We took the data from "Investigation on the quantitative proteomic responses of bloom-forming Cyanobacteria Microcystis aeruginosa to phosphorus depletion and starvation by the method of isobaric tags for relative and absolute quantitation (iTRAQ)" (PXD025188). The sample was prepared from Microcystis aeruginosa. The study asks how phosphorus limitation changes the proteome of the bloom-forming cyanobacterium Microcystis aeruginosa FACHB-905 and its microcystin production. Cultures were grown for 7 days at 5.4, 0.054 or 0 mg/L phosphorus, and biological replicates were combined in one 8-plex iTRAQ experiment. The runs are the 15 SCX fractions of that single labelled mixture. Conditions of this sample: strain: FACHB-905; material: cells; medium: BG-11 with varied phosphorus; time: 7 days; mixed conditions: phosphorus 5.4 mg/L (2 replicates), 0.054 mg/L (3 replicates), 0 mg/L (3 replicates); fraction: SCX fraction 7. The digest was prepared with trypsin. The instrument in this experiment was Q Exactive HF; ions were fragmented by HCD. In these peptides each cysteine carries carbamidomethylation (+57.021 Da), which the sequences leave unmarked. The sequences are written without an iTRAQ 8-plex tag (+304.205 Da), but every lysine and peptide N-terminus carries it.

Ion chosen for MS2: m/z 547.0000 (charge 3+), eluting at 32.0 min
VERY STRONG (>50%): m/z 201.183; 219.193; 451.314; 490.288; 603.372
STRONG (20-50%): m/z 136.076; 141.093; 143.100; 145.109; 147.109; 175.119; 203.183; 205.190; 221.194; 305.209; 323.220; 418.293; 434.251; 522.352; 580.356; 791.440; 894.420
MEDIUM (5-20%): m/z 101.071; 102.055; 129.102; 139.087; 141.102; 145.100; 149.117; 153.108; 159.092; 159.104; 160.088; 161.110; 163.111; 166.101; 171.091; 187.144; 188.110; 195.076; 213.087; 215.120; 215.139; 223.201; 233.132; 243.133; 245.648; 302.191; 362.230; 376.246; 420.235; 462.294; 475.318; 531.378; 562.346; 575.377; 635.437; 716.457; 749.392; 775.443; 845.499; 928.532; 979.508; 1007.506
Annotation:
mz,ion
451.314,y1
490.288,b2
603.372,b3
305.209,whole tag
580.356,y2
362.230,b1
102.055,immonium E
716.457,b4
562.346,y2-H2O
575.377,a3
462.294,a2
928.532,b6-H2O
845.499,b5
101.071,immonium Q
Proposed peptide: GQLIETLEK, 0.99
Modified residues: only the fixed ones; Chemical formula: C59[13C]14H127N17[15N]2O22; Calculated monoisotopic mass: 1637.9813 Da; Precursor error: -1.9 ppm; Matched intensity: 31%; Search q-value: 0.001; Species: Microcystis aeruginosa; Neutral mass: 1637.978 Da